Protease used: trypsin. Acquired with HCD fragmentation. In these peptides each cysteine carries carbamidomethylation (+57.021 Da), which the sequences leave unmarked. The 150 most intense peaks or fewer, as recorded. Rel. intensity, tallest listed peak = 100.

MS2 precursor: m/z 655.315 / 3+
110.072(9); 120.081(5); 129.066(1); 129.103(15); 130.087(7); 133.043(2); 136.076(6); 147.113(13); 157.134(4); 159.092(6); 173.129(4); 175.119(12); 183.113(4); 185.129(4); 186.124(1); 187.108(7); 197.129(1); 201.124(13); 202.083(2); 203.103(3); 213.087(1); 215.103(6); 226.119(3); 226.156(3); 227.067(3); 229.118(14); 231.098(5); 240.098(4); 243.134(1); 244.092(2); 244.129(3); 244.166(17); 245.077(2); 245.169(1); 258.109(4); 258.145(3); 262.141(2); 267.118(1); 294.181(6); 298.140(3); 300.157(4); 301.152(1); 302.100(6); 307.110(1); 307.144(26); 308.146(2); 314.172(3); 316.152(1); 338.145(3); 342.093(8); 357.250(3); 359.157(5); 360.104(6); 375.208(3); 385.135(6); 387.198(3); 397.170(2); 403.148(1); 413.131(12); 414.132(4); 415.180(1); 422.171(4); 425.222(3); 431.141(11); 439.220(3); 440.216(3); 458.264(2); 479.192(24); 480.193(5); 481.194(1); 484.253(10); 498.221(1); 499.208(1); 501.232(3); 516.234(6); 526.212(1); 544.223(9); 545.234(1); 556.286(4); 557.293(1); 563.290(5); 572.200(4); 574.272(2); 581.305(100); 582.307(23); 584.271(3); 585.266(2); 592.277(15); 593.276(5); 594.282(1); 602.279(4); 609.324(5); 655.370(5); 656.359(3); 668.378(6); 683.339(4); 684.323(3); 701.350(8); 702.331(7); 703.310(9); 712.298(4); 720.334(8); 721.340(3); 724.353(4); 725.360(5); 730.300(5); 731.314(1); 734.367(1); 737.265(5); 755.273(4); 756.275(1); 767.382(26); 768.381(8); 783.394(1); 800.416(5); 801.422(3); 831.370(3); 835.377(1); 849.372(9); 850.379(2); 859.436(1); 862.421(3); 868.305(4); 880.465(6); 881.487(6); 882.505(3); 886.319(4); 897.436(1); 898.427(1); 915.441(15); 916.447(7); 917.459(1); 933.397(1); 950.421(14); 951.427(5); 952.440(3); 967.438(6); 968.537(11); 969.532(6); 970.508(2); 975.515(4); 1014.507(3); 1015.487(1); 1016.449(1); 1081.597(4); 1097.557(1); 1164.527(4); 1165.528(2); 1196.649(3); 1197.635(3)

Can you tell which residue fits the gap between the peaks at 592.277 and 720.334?
The spacing comes out at 128.057. That corresponds to glutamine (Q), residue mass 128.059.

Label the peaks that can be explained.
y2 at 307.144, y4 at 479.192, y5 at 592.277, b8 at 915.441, y1-H2O at 129.103, y8 at 950.421, y1 at 147.113, y6-NH3 at 703.310, y7 at 849.372, y6 at 720.334, b6 at 701.350, b8 13C at 916.447, y1-NH3 at 130.087, y6-H2O at 702.331, y4-H2O²⁺ at 231.098, y8 13C at 951.427, y4 13C at 480.193, y5 13C at 593.276, internal EQT at 359.157, b7 at 800.416, y3 at 422.171, b5 at 602.279, y10 at 1164.527, b6-H2O at 683.339, y4²⁺ at 240.098, y7-H2O at 831.370, b2-H2O at 226.119, internal DVT-H2O at 298.140, b5-H2O at 584.271, b4 at 501.232, b6-NH3 at 684.323, b9 at 1014.507, b7 13C at 801.422, y6 13C at 721.340, b2 at 244.129, internal VVD at 314.172, y2 13C at 308.146, y10 13C at 1165.528, C(cam) immonium at 133.043, y7 13C at 850.379, y5-H2O at 574.272, y4 13C2 at 481.194, b8-H2O at 897.436, internal DVT at 316.152, y5 13C2 at 594.282, y8-NH3 at 933.397, b10-H2O at 1097.557, b13-H2O²⁺ at 734.367, b8-NH3 at 898.427, b7-NH3 at 783.394

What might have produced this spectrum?
DKEQTVVDVTEQLGDCK
Match probability: 0.99

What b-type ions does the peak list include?
b2, b4, b5, b6, b7, b8 and b9.

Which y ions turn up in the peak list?
y1, y2, y3, y4, y5, y6, y7, y8 and y10.

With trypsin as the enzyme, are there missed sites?
Yes: after K2 (1 in all).

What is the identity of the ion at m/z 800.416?
m/z 800.416 is due to b7, that is, the first 7 residues (DKEQTVV), charge 1+.